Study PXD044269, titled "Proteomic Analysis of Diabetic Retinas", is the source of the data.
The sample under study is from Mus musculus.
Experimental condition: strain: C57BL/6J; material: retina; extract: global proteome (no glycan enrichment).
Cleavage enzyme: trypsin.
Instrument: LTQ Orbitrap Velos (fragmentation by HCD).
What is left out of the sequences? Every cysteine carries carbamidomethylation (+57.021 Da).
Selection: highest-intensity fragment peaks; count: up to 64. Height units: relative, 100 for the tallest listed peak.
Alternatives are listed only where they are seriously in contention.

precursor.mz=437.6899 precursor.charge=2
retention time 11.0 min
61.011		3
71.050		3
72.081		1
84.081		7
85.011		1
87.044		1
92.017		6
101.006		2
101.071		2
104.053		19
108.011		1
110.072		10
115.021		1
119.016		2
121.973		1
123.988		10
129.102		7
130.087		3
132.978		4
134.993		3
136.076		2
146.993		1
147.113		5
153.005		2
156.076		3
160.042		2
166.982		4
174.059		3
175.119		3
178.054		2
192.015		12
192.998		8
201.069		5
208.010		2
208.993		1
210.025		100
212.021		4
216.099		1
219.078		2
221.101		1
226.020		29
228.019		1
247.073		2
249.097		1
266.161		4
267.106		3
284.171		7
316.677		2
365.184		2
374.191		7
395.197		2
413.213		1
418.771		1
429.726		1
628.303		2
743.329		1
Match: MDSQEHK - 0.98
Molecular formula: C34H55N11O14S
Mass error: +0.2 ppm
Bond coverage: 5 of 6
Organism: Mus musculus
Precursor neutral mass: 873.365 Da
Ion assignments: 84.081 K-NH3 immonium; 101.071 Q immonium; 104.053 M immonium; 110.072 H immonium; 129.102 y1-H2O; 130.087 y1-NH3; 147.113 y1; 219.078 a2; 247.073 b2; 266.161 y2-H2O; 284.171 y2; 413.213 y3; 628.303 y5; 743.329 y6